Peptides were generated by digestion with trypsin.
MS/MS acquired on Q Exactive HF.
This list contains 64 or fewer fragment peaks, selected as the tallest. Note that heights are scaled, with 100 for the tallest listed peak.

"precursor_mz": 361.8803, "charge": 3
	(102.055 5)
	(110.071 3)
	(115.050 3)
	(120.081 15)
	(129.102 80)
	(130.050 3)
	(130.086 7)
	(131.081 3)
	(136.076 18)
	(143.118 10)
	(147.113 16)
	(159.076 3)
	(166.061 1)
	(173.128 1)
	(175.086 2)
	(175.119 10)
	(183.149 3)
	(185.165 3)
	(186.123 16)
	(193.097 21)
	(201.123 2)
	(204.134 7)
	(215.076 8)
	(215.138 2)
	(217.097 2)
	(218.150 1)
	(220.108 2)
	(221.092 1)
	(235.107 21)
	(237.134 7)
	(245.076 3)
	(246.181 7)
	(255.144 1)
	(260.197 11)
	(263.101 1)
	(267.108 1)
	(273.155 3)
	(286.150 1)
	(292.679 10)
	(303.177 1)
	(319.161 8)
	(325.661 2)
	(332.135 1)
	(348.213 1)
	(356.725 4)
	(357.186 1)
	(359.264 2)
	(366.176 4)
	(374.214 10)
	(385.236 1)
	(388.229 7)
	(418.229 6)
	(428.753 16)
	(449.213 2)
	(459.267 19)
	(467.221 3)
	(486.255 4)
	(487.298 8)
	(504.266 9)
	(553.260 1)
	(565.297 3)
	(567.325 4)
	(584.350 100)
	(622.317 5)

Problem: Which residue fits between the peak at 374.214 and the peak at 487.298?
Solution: Peak-to-peak difference 113.084; matches leucine or isoleucine (L/I), residue mass 113.084.

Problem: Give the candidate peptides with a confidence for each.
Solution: GGISGKPLAQR, near certain

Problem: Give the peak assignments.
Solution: b2 (115.050); y1 (175.119); int(SGK-H2O) (255.144); int(SGK) (273.155); y2-NH3 (286.150); y5 2+ (292.679); y2 (303.177); y6-NH3 2+ (348.213); y6 2+ (356.725); y3-NH3 (357.186); y3 (374.214); y7 2+ (385.236); y8 2+ (428.753); y4 (487.298); y5-NH3 (567.325); y5 (584.350)

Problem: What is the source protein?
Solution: Dihydroorotate dehydrogenase (quinone) (pyrD, B9L9P6, Nautilia profundicola), residues 259 to 269.

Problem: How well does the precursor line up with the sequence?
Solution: Error -0.5 ppm vs. calculated m/z 361.8805.

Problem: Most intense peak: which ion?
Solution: The signal at m/z 584.350 is annotated y5: the last 5 residues (PLAQR), charge 1+.

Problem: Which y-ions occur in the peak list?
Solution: y1, y2, y3, y4, y5, y6, y7 and y8.